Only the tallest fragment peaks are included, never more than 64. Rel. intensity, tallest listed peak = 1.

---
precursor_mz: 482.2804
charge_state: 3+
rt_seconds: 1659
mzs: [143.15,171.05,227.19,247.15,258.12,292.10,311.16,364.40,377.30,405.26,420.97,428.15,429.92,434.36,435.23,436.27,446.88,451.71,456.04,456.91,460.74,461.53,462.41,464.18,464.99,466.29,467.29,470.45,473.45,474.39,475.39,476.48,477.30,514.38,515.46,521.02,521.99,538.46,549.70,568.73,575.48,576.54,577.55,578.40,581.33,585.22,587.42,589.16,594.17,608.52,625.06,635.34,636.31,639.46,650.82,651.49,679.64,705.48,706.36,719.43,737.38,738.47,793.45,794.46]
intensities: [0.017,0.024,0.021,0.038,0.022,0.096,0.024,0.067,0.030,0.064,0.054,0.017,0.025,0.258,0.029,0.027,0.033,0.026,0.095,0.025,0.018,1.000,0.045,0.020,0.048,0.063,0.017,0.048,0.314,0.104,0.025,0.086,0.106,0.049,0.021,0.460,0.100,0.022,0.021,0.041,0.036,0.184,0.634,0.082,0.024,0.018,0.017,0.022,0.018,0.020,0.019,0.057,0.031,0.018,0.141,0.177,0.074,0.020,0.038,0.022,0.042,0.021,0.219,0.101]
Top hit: SGFISIIGRPNVGK 99%
Modified residues: none | Calculated mass: 1443.8198 Da | Matched intensity: 39% | Bonds covered: 8 of 13 | Residues whose order the peaks leave open: G8-R9, P10-K14
Annotated peaks: 292.10 b3, 364.40 y7(2+), 405.26 b4, 420.97 y8(2+), 434.36 y12(3+), 466.29 b9(2+), 476.48 precursor-H2O(3+), 477.30 y9(2+), 514.38 y5, 515.46 y5 isotope, 521.02 y10(2+), 577.55 y11(2+), 650.82 y12(2+), 679.64 y13(2+)

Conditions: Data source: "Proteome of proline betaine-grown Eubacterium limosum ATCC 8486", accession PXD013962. The sample originates from Eubacterium limosum. Recorded for this sample: strain: ATCC 8486; material: cells; medium: defined medium with 50 mM proline betaine; treatment: growth substrate proline betaine. The digestion used trypsin. Analysis was carried out on Orbitrap Fusion. Fragment tolerance: 0.5 m/z.